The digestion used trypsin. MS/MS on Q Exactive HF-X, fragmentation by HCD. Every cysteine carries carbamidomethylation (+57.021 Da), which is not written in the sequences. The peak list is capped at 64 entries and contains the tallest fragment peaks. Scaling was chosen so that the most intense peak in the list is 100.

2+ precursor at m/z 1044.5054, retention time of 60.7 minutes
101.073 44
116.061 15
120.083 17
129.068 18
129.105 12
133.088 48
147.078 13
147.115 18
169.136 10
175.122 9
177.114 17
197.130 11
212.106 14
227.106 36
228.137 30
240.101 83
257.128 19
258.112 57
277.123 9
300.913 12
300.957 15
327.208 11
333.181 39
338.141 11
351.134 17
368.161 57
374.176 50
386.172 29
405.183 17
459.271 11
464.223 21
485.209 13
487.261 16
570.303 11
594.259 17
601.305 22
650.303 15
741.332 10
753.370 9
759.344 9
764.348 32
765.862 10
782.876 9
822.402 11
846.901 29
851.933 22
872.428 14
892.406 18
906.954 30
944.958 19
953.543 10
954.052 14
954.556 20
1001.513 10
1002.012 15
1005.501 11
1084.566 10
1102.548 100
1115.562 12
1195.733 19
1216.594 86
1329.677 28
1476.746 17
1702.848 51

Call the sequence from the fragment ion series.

Converting the precursor at m/z 1044.5054 (2+) to neutral mass gives 2086.996 Da.

y ions, from the C-terminus, starting at water plus a proton (19.018):
y1 147.115: +128.097 = K
y ion 333.181: +186.066 = a gap that may be W, or A + D, or E + G (this step gives no order)
y ion 464.223: +131.042 = M
y ion 650.303: +186.080 = W
y ion 764.348: +114.045 = N
y ion 892.406: +128.058 = Q
y ion 1005.501: +113.095 = L/I
y ion 1102.548: +97.047 = P
y ion 1216.594: +114.046 = N
y ion 1329.677: +113.083 = L/I
y ion 1476.746: +147.069 = F
y ion 1702.848: +226.102 = a gap that may be E + P (this step gives no order)
Subtract the last y ion from the whole peptide (MH+): 385.16 = a stretch of undetermined residues

b-ion ladder, read starting at the N-terminus, from a single proton (1.007):
b2 258.112: +257.105 = a gap that may be A + W, or E + Q (this step gives no order)
b3 386.172: +128.060 = Q
b ion 759.344: +373.172 = a stretch of undetermined residues
b ion 872.428: +113.084 = L/I

Partial sequence: {257.105}Q{226.102}FLNPLQNWM{186.066}K. Any L could be I.

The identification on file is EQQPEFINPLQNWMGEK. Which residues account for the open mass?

The gap of 257.105 is EQ, calculated 257.101.
The gap of 226.102 is PE, calculated 226.095.
The gap of 186.066 is GE, calculated 186.064.
Total: 2086.978 Da calculated, 2086.996 Da from the precursor.

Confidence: good
Peak labels: y1+ at 147.115, y3+ at 333.181, y4+ at 464.223, y5+ at 650.303, y6+ at 764.348, y7+ at 892.406, y8+ at 1005.501, y9+ at 1102.548, y10+ at 1216.594, y11+ at 1329.677, y12+ at 1476.746, y14+ at 1702.848, y14++ at 851.933, b2+ at 258.112, b3+ at 386.172, b6+ at 759.344, b7+ at 872.428, y1-H2O+ at 129.105, y15-H2O++ at 906.954, b2-H2O+ at 240.101, b3-H2O+ at 368.161, b5-H2O+ at 594.259, b6-H2O+ at 741.332, int. NP at 212.106, int. PE at 227.106, int. IN at 228.137, int. QQ at 257.128, int. EF at 277.123, int. PEF at 374.176, int. PEFI at 487.261, int. PEFIN at 601.305, imm. Q at 101.073, imm. F at 120.083